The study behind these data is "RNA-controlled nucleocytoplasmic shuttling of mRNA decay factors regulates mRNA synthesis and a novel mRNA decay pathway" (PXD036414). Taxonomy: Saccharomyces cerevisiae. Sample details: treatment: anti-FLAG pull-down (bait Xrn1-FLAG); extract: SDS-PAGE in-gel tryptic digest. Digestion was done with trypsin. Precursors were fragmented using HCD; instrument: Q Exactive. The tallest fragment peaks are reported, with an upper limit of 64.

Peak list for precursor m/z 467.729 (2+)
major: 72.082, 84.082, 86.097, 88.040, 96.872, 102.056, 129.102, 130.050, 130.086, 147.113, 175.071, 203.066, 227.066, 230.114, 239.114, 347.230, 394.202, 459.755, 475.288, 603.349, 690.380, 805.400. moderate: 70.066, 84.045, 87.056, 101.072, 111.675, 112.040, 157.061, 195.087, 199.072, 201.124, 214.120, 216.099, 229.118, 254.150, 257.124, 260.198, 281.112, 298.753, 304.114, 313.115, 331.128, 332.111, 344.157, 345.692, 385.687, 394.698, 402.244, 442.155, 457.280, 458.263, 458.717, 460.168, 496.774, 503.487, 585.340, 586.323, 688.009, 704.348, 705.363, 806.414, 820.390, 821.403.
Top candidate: [Acetyl]-SDSQQSIK, probability 0.99
Modifications: acetylation on the N-terminus; Elemental formula: C37H63N11O17; Theoretical neutral mass: 933.4403 Da; Bond coverage: 7 of 7; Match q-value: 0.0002; From protein: Elongation factor 3A (YEF3, P16521); Residues: 2-9; Organism: Saccharomyces cerevisiae; Precursor neutral mass: 933.443 Da
Peak assignments: y1 147.113, D immonium 88.040, L/I immonium 86.097, b2-H2O 227.066, a1 102.056, K-NH3 immonium 84.082, y1-H2O 129.102, y6 690.380, b1 130.050, y4 475.288, y5 603.349, y3 347.230, int. DS-CO 175.071, y7 805.400, y1-NH3 130.086, int. DS 203.066, y7-H2O^2 394.202, y2 260.198, y5-NH3 586.323, Q immonium 101.072, y4-NH3 458.263, a3 304.114, int. SI 201.124, int. DSQ 331.128, Q-NH3 immonium 84.045, int. DSQ-H2O 313.115, y5-H2O 585.340, y6^2 345.692, y4-H2O 457.280, b3 332.111, int. SQ 216.099, int. SQQ 344.157, b4 460.168, y7-NH3^2 394.698, b4-H2O 442.155, int. QQ 257.124